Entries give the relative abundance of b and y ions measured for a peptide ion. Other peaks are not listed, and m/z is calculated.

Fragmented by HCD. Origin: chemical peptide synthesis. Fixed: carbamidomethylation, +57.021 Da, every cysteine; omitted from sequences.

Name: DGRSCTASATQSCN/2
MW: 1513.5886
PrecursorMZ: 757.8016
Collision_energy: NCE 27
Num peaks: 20
133.06 7 y1
293.09 69 y2
329.16 8 b3
380.12 79 y3
504.21 21 b10^2+
508.18 26 y4
568.24 23 b11^2+
576.22 16 b5
609.23 29 y5
611.76 25 b12^2+
677.27 26 b6
680.27 14 y6
691.77 7 b13^2+
748.30 69 b7
767.30 18 y7
835.34 44 b8
906.37 99 b9
1007.42 67 b10
1135.48 100 b11
1222.51 43 b12

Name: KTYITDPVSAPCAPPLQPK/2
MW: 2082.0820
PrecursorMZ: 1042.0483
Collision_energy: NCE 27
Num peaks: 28
147.11 1 y1
230.15 5 b2
244.17 46 y2
372.22 4 y3
393.21 4 b3
506.30 15 b4
582.36 6 y5
607.34 10 b5
679.41 48 y6
702.85 4 b13^2+
722.37 100 b6
750.45 4 y7
751.37 5 b14^2+
918.49 14 b8
920.47 9 b17^2+
1005.53 8 b9
1007.53 60 y9
1076.56 30 b10
1078.57 20 y10
1165.60 23 y11
1264.67 4 y12
1361.72 89 y13
1404.68 28 b13
1476.75 12 y14
1577.80 16 y15
1690.88 4 y16
1711.87 4 b16
1839.93 10 b17

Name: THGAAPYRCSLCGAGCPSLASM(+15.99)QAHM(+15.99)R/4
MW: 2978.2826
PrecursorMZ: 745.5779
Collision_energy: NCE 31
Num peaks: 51
175.12 7 y1
230.11 3 y3^2+
239.11 100 b2
265.63 1 y4^2+
296.14 14 b3
322.15 11 y2
329.66 1 y5^2+
367.17 14 b4
403.18 4 y6^2+
427.72 2 b8^2+
438.21 20 b5
446.69 10 y7^2+
459.21 13 y3
474.21 1 y12^3+
477.88 1 b13^3+
482.21 8 y8^2+
501.56 5 b14^3+
507.73 1 b9^2+
520.57 5 b15^3+
530.25 11 y4
538.75 5 y9^2+
551.25 3 b10^2+
573.91 2 b16^3+
582.27 1 y10^2+
607.79 5 b11^2+
630.79 22 y11^2+
635.27 2 b18^3+
658.31 10 y5
687.81 7 b12^2+
710.81 4 y12^2+
716.32 17 b13^2+
739.32 3 y13^2+
751.84 16 b14^2+
780.35 17 b15^2+
803.35 4 y15^2+
805.34 6 y6
848.03 5 y22^3+
860.36 24 b16^2+
871.71 5 y23^3+
883.37 2 y16^2+
892.38 17 y7
895.39 2 y24^3+
914.40 16 y25^3+
952.40 6 b18^2+
963.41 16 y8
1008.95 2 b19^2+
1044.46 1 b20^2+
1076.50 4 y9
1163.53 2 y10
1214.57 2 b11
1260.58 7 y11

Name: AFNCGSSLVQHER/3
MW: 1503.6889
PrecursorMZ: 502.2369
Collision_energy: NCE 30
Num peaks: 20
175.12 14 y1
219.11 35 b2
221.11 2 y3^2+
304.16 15 y2
333.16 3 b3
334.68 5 y5^2+
391.22 9 y6^2+
434.74 12 y7^2+
441.22 37 y3
478.25 14 y8^2+
506.76 58 y9^2+
569.28 58 y4
586.78 85 y10^2+
643.80 100 y11^2+
668.35 45 y5
717.33 9 y12^2+
781.43 18 y6
868.46 24 y7
955.50 20 y8
1012.52 43 y9

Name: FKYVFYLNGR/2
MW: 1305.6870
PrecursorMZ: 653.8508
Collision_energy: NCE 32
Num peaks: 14
175.12 7 y1
232.14 2 y2
276.17 29 b2
346.18 4 y3
439.23 22 b3
459.27 9 y4
538.30 6 b4
580.32 10 y9^2+
622.33 24 y5
685.37 1 b5
769.40 58 y6
848.43 1 b6
868.47 49 y7
1031.53 100 y8

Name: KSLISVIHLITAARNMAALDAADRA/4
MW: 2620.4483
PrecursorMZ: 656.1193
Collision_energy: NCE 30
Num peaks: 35
216.13 6 b2
246.16 11 y2
432.22 9 y4
439.78 71 b8^2+
442.30 4 b4
496.32 32 b9^2+
503.26 21 y5
552.86 10 b10^2+
583.68 5 b16^3+
607.36 10 b17^3+
618.28 22 y6
627.66 33 y18^3+
628.40 4 b6
631.04 12 b18^3+
665.36 8 y19^3+
673.34 9 y13^2+
698.38 4 y20^3+
707.07 9 b20^3+
708.85 19 y14^2+
727.39 24 y21^3+
731.37 9 y7
741.49 20 b7
759.38 76 y15^2+
765.09 19 y22^3+
802.41 6 y8
802.78 37 y23^3+
815.92 100 y16^2+
831.79 86 y24^3+
872.46 61 y17^2+
878.55 10 b8
910.53 8 b17^2+
940.99 23 y18^2+
946.05 10 b18^2+
997.53 15 y19^2+
1090.58 8 y21^2+